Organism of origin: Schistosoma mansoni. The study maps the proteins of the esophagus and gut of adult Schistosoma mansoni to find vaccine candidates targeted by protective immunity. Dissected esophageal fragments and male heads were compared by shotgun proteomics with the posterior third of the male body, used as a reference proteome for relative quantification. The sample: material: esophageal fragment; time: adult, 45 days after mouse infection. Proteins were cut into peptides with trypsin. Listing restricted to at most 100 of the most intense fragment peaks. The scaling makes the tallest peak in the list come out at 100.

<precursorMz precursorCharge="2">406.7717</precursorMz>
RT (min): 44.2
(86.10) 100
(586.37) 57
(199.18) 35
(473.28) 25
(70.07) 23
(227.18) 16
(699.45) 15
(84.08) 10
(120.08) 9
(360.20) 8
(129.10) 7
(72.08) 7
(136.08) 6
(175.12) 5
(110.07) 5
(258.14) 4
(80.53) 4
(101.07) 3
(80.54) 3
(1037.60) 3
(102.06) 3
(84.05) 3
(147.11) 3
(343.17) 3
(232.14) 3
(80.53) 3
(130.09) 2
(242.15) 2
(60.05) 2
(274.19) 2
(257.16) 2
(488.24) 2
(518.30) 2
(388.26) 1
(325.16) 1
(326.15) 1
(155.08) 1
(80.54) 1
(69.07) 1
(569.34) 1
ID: ILLLQGR, probability 99%
Modifications: none
Formula: C37H69N11O9
Calculated mass: 811.5280 Da
Intensity explained: 72%
Backbone bonds with an ion: 6 of 6
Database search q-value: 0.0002
Matched peaks: imm Q-NH3 84.05, imm L/I 86.10, imm Q 101.07, y1 175.12, a2 199.18, b2 227.18, y2 232.14, int. LQ 242.15, y3-NH3 343.17, y3 360.20, y4 473.28, y5-NH3 569.34, y5 586.37, y6 699.45